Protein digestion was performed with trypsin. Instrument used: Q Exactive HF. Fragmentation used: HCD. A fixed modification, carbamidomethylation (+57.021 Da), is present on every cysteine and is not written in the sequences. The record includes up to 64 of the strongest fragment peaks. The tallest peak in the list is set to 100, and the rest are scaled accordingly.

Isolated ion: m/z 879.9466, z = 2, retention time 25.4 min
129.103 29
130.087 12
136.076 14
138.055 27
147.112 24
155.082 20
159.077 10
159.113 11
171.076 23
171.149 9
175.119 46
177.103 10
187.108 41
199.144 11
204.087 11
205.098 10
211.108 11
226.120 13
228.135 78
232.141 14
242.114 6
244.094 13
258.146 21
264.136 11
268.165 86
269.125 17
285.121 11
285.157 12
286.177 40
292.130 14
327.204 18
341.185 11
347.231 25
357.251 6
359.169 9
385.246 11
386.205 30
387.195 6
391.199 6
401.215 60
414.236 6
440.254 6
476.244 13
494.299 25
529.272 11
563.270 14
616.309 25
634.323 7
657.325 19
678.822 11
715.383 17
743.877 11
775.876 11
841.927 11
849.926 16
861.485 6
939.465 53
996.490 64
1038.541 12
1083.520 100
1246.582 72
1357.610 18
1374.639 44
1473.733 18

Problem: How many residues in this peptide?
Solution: A total of 16 residues.

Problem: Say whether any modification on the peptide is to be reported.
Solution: No, nothing to report.

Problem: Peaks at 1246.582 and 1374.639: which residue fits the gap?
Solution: Here the gap is 128.057, a match for glutamine (Q) with its residue mass of 128.059.

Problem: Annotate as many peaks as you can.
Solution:
  175.12 y1
  401.22 y3
  529.27 y4
  657.33 y5
  939.47 y8
  996.49 y9
  1083.52 y10
  1246.58 y11
  1374.64 y12
  187.11 b2
  286.18 b3
  385.25 b4
  1357.61 y12-NH3
  678.82 y12-H2O^2
  268.17 b3-H2O
  159.11 a2
  357.25 a4
  155.08 int(GP)
  171.15 int(VV-CO)
  199.14 int(VV)
  226.12 int(QP)
  228.14 int(VQ)
  242.11 int(SGP)
  264.14 int(QY-CO)
  292.13 int(QY)
  327.20 int(VVQ)
  391.20 int(VQY)
  414.24 int(SVVQ)
  136.08 immonium Y

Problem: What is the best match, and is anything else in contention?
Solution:
* VSVVQYSGPGQQQPER (prob. 0.99)